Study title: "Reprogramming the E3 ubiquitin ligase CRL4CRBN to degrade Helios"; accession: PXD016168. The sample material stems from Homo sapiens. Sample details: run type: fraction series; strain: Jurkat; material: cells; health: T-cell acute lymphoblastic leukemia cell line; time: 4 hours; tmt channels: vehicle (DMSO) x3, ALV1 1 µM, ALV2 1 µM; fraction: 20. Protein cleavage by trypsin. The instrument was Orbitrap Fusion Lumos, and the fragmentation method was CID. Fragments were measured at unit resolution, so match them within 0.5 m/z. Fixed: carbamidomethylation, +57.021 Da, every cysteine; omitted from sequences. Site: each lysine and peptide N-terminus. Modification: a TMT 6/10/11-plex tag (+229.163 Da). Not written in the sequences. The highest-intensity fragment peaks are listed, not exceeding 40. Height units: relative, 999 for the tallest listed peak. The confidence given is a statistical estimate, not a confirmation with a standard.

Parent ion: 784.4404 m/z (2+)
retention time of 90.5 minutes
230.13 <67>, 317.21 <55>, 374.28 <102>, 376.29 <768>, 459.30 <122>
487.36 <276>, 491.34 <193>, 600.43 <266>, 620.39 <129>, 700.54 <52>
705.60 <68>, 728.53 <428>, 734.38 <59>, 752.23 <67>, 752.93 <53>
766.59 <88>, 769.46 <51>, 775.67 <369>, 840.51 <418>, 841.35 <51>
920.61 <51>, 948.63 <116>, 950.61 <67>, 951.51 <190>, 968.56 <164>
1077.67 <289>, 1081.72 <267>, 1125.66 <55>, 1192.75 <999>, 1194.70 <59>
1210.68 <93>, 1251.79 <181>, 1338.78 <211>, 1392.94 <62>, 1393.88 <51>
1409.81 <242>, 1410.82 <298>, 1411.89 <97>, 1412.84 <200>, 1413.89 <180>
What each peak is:
mz,ion
376.29,y1+
491.34,y2+
620.39,y3+
840.51,y5+
968.56,y6+
1081.72,y7+
1194.70,y8+
1251.79,y9+
317.21,b1+
374.28,b2+
487.36,b3+
600.43,b4+
728.53,b5+
948.63,b7+
1077.67,b8+
1192.75,b9+
950.61,y6-H2O+
951.51,y6-NH3+
459.30,a3+
700.54,a5+
920.61,a7+
775.67,prec-H2O++
841.35,y5+ isotope
Candidates:
- SGLLQGYEDK (near certain, 99%)
Theoretical neutral mass: 1566.8659 Da
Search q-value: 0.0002
Measured neutral mass: 1566.866 Da